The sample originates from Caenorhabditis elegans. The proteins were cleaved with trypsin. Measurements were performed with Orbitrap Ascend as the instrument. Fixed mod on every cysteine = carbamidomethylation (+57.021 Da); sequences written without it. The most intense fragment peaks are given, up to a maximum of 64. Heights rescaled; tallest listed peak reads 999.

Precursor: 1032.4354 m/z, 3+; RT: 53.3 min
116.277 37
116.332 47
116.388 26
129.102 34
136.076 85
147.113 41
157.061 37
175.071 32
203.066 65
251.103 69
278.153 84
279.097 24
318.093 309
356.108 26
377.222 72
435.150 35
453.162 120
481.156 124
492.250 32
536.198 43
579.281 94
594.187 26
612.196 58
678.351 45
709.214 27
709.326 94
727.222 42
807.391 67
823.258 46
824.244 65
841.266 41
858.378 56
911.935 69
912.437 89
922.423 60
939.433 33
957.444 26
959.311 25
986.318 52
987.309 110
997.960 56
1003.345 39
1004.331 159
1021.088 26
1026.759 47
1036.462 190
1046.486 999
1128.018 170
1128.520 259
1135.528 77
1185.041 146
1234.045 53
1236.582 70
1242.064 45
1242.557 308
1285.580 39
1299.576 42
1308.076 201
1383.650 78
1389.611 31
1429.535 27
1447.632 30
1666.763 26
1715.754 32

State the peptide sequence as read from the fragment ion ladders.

Taking the precursor at m/z 1032.4354 with its charge of 3+, we get a neutral mass of 3094.284 Da.

y series, reading in from the C-terminus, initial value water plus a proton (19.018):
y1 147.113: +128.095 = K
y2 278.153: +131.040 = M
y3 377.222: +99.069 = V
y4 492.250: +115.028 = D
y5 579.281: +87.031 = S
y6 678.351: +99.070 = V
y7 807.391: +129.040 = E
y8 922.423: +115.032 = D
y9 1036.462: +114.039 = N
y10 1135.528: +99.066 = V
y11 1236.582: +101.054 = T
y12 1383.650: +147.068 = F
y? 1666.763: +283.113 = a gap consistent with P + W
From the last y ion to the intact peptide (MH+): 1428.53 = unidentified residues

b ladder (N-terminus first), start = proton (1.007):
b2 203.066: +202.059 = a gap consistent with A + M, or D + S
b3 318.093: +115.027 = D
b4 481.156: +163.063 = Y
b5 612.196: +131.040 = M
b6 727.222: +115.026 = maybe D
b7 841.266: +114.044 = N
b8 1004.331: +163.065 = Y
b? 1429.535: +425.204 = unidentified residues

Putting the steps together: [202.059]DYM[115.026]NY[425.204][283.113]FTVNDEVSDVMK. This is not a full sequence.

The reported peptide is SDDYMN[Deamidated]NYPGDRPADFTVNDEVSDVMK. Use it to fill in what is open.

The gap of 202.059 is SD, calculated 202.059.
The gap of 115.026 is N[Deamidated], calculated 115.027.
The gap of 425.204 is PGDR, calculated 425.202.
The gap of 283.113 is PAD, calculated 283.117.
The whole peptide comes to 3094.281 Da, against 3094.284 measured.

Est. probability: 98%
Peak identities:
129.102	y1-H2O
136.076	immonium Y
147.113	y1
175.071	a2
203.066	b2
251.103	int. DY-CO
278.153	y2
279.097	int. DY
318.093	b3
377.222	y3
453.162	a4
481.156	b4
492.250	y4
579.281	y5
594.187	b5-H2O
612.196	b5
678.351	y6
709.214	b6-H2O
727.222	b6
807.391	y7
823.258	b7-H2O
824.244	b7-NH3
841.266	b7
911.935	y16^2
912.437	y16^2+i
922.423	y8
986.318	b8-H2O
987.309	b8-NH3
997.960	y18^2
1004.331	b8
1026.759	precursor-NH3^3
1036.462	y9
1046.486	y19^2
1128.018	y20^2
1128.520	y20^2+i
1135.528	y10
1185.041	y21^2
1234.045	y22-NH3^2
1236.582	y11
1242.557	y22^2
1308.076	y23^2
1383.650	y12
1389.611	y24^2
1429.535	b12
1666.763	y15